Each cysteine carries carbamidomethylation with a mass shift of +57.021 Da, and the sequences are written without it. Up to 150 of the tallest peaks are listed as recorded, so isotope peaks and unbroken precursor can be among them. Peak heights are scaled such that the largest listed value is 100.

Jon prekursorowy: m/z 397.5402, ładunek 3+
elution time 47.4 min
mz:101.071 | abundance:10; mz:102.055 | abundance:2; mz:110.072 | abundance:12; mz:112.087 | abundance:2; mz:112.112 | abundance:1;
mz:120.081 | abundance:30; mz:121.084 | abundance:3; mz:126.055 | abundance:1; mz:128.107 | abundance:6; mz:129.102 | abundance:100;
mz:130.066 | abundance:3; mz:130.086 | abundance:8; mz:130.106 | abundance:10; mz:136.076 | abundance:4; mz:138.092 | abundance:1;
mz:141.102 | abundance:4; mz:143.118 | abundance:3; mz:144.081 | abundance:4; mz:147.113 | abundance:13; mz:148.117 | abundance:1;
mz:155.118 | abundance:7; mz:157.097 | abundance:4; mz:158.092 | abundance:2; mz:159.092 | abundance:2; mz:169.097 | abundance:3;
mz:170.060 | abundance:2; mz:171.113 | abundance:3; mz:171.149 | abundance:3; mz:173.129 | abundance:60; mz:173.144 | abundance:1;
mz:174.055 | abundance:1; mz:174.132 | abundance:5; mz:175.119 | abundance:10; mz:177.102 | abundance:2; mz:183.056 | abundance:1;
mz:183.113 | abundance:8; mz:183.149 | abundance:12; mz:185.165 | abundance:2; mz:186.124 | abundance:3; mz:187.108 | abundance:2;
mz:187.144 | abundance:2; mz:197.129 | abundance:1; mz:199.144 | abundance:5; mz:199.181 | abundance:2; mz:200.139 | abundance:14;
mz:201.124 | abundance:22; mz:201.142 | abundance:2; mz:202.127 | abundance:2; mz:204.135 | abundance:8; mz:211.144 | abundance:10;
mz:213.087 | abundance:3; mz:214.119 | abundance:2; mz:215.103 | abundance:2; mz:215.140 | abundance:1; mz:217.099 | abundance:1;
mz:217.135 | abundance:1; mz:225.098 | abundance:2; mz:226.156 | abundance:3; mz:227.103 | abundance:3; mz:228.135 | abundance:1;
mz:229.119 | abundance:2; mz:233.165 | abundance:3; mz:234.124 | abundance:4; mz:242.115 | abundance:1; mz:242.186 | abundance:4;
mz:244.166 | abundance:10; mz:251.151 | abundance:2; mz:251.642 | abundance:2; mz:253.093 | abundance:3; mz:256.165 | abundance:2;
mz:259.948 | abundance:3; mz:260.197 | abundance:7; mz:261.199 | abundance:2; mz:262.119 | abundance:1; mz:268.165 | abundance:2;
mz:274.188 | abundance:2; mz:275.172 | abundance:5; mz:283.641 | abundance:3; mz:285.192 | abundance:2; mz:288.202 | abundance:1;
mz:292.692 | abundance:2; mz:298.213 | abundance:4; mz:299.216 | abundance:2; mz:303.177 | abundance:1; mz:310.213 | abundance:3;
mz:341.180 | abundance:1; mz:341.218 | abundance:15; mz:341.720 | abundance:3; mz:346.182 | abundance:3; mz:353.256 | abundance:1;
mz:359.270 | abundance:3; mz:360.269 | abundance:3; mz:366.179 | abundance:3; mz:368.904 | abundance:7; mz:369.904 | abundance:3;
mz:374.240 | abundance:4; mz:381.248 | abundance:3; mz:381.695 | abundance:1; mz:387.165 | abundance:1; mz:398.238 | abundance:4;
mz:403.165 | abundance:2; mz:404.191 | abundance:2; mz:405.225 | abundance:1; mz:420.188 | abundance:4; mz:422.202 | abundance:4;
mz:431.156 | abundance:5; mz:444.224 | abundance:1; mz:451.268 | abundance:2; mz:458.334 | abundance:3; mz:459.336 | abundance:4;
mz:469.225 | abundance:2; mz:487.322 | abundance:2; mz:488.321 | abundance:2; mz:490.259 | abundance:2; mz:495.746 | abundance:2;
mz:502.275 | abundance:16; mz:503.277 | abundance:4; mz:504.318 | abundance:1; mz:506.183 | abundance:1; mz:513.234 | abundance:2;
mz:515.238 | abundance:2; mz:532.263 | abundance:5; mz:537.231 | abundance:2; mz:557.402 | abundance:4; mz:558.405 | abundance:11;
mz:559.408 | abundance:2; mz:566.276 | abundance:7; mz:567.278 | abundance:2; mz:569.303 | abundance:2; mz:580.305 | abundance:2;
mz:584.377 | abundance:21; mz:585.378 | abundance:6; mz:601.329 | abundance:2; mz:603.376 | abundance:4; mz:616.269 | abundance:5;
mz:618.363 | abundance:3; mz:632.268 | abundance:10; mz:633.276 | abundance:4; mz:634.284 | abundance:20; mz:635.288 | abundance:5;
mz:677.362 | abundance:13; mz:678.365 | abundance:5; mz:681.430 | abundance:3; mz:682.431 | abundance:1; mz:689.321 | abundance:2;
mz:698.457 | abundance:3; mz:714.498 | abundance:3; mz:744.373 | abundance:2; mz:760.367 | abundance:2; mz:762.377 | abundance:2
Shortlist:
- TVDLKPDW[+31.9898]GK	0.90
Modified residues: dioxidation on W8 | Formula: C53H83N13O18 | Calculated monoisotopic mass: 1189.5979 Da | Precursor error: +0.7 ppm | Matched intensity: 38% | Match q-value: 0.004 | Protein: Stress-induced-phosphoprotein 1 (STIP1, P31948) | Taxon: Homo sapiens | Neutral mass: 1189.599 Da | Order not shown by the fragments: T1-V2, D3-L4
Annotated peaks:
129.10,y1-H2O
130.09,y1-NH3
130.11,y1-H2O 13C
147.11,y1
148.12,y1 13C
159.09,immonium W
173.13,a2
174.13,a2 13C
183.11,b2-H2O
186.12,y2-H2O
187.11,y2-NH3
201.12,b2
202.13,b2 13C
204.14,y2
341.18,int. KPD
381.70,y6^2+
404.19,y3-H2O
422.20,y3
431.16,int. PDW[+31.9898]
495.75,y8^2+
537.23,y4
616.27,y5-H2O
634.28,y5
635.29,y5 13C
744.37,y6-H2O
762.38,y6

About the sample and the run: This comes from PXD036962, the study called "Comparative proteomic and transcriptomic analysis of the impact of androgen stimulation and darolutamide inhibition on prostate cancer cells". The biological source of the sample is Homo sapiens. The sample: strain: VCaP; material: prostate cancer cell line. Proteolysis: trypsin. The spectra come from Q Exactive Plus, and fragmentation was by HCD.